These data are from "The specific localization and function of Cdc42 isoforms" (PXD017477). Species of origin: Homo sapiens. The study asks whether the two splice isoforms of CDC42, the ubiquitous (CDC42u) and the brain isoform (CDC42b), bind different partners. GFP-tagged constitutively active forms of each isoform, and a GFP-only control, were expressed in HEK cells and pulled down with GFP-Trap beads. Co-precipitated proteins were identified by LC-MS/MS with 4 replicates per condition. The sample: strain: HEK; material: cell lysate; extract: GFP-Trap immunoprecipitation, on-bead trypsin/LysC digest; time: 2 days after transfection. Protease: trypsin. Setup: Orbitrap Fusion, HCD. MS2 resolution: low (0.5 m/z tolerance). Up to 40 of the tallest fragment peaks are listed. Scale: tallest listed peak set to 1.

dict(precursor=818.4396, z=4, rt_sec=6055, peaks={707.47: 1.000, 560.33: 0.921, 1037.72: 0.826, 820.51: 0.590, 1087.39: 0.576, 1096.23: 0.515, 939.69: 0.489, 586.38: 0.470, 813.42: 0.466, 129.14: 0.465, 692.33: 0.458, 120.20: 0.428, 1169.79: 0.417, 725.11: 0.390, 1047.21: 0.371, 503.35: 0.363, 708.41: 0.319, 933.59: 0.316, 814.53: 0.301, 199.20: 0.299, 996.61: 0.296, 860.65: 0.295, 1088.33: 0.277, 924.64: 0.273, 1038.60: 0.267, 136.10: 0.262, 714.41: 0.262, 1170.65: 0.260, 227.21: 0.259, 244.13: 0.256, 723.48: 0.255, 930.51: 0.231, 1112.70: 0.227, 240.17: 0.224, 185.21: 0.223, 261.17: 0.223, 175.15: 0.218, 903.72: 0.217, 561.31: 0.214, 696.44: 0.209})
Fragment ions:
175.15,y1
503.35,y5
560.33,y6
707.47,y7
820.51,y8
933.59,y9
227.21,b2
860.65,b16^2+
939.69,b18^2+
1096.23,b21^2+
1169.79,b22^2+
930.51,b18-H2O^2+
1037.72,b20-H2O^2+
199.20,a2
120.20,imm(F)
136.10,imm(Y)
561.31,y6 iso1
708.41,y7 iso1
Ranking:
1. LLQAATNYHNGHTGQLSAITVFLLFGGSLAR [90%]
Elemental formula: C148H232N42O42
Calculated monoisotopic mass: 3269.7309 Da
Share of listed intensity explained: 53%
From protein: Mannose-P-dolichol utilization defect 1 protein (MPDU1, O75352)
Residues: 170-200
Neutral mass: 3269.729 Da
Order taken from the database: Q3-L16, S17-A18, I19-V21, G27-A30